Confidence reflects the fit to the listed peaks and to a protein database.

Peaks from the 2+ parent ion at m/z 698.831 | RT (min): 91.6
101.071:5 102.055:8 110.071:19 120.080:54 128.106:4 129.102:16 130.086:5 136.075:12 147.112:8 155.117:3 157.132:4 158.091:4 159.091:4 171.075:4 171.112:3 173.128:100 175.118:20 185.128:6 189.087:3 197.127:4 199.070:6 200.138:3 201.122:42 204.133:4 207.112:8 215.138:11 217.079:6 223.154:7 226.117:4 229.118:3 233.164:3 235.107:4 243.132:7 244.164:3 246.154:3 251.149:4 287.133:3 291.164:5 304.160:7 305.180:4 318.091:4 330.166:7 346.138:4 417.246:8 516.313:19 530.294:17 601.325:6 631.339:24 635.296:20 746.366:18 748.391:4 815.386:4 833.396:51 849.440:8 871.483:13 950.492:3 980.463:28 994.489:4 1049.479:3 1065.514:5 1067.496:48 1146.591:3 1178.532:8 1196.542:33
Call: SLESFSDDVIER, 99%
Chemical formula: C59H93N15O24
Cleavages seen: 10 of 11
Protein: Uncharacterized protein (MEDL_38907, A0A8S3T4K1)
Residues: 157-168
Measured neutral mass: 1395.647 Da
Residues whose order the peaks leave open: S1-L2
Fragment annotation: 173.128 a2, 120.080 imm. F, 833.396 y7, 1067.496 y9, 201.122 b2, 1196.542 y10, 980.463 y8, 631.339 y5, 175.118 y1, 516.313 y4, 746.366 y6, 215.138 internal LE-CO, 1178.532 y10-H2O, 417.246 y3, 207.112 internal SF-CO, 102.055 imm. E, 330.166 b3, 304.160 y2, 243.132 internal LE, 235.107 internal SF, 158.091 y1-NH3, 318.091 internal SDD, 815.386 y7-H2O, 1049.479 y9-H2O, 287.133 y2-NH3

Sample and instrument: Derived from Mytilus edulis. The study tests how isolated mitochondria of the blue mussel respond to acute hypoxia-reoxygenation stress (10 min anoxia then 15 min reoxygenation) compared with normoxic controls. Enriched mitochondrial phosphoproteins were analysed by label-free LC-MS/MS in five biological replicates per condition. Experimental condition: material: digestive gland mitochondria; extract: phosphoprotein enrichment; treatment: hypoxia-reoxygenation (10 min anoxia, 15 min reoxygenation). Digestion protease: trypsin. Measured on Q Exactive.